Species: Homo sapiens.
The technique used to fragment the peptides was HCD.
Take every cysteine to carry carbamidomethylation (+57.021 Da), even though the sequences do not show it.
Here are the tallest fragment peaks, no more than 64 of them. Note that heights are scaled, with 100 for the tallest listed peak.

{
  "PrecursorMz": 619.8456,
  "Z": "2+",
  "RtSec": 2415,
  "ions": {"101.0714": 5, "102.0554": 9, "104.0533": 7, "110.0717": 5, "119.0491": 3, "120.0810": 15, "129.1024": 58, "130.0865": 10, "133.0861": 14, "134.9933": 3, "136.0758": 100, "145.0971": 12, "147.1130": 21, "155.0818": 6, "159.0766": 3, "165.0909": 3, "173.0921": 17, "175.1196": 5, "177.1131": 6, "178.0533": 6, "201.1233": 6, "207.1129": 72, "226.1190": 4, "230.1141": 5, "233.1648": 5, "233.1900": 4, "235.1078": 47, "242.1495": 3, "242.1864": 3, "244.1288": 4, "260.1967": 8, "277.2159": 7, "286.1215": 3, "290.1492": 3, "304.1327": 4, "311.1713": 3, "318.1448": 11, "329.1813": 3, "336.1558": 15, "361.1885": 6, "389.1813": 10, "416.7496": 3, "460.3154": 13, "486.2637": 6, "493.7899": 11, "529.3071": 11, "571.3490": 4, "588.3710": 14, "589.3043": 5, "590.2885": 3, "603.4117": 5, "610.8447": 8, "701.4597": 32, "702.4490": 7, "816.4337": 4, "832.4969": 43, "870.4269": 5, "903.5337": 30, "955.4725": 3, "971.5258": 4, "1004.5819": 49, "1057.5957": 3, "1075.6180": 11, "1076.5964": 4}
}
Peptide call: YATAMLQSLLK 0.99
Modifications: none | Formula: C56H95N13O16S | Monoisotopic mass: 1237.6740 Da | Error: +2.1 ppm | Taxon: Homo sapiens
Fragment annotation: 101.07 (imm. Q); 104.05 (imm. M); 129.10 (y(1)-H2O); 130.09 (y(1)-NH3); 136.08 (imm. Y); 145.10 (int. AT-CO); 147.11 (y(1)); 155.08 (int. AT-H2O); 173.09 (int. AT); 201.12 (int. SL); 207.11 (a(2)); 226.12 (int. ATA-H2O); 235.11 (b(2)); 242.15 (int. LQ); 242.19 (y(2)-H2O); 244.13 (int. ATA); 260.20 (y(2)); 286.12 (int. TAM-H2O); 304.13 (int. TAM); 311.17 (int. LQS-H2O); 318.14 (b(3)-H2O); 329.18 (int. LQS); 336.16 (b(3)); 389.18 (b(4)-H2O); 416.75 (y(7) 2+); 460.32 (y(4)); 493.79 (y(9)-H2O 2+); 529.31 (y(10)-H2O 2+); 571.35 (y(5)-NH3); 588.37 (y(5)); 610.84 (p-H2O 2+); 701.46 (y(6)); 832.50 (y(7)); 903.53 (y(8)); 1004.58 (y(9)); 1075.62 (y(10))